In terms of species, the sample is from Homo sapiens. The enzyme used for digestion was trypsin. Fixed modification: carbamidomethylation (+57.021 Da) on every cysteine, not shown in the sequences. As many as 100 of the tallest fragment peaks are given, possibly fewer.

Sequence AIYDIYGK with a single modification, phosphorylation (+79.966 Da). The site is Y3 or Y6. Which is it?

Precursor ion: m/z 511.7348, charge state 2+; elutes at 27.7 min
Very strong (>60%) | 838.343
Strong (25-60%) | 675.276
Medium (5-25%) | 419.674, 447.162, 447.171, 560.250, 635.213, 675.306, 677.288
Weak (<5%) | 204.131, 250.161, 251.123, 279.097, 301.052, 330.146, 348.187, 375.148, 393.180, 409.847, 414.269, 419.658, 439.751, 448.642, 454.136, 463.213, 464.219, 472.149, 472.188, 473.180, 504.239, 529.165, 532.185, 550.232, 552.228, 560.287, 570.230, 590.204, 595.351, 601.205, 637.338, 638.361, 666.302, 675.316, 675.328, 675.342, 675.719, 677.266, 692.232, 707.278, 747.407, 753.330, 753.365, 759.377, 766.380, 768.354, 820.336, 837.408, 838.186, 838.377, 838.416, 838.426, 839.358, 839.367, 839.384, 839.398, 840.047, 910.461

Checked against y3 at 447.162, y4 at 560.250 and y5 at 675.276: Y6 fits, no fit for Y3. The peptide is AIYDIY(ph)GK; the site is Y6.

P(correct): 0.99
Annotated peaks: 838.34 is y6 | 675.28 is y5 | 560.25 is y4 | 447.16 is y3 | 635.21 is int. YDIY(ph) | 419.67 is y6 2+ | 279.10 is int. YD | 529.17 is int. DIY(ph)G | 472.15 is int. DIY(ph) | 348.19 is b3 | 463.21 is b4 | 820.34 is y6-H2O | 204.13 is y2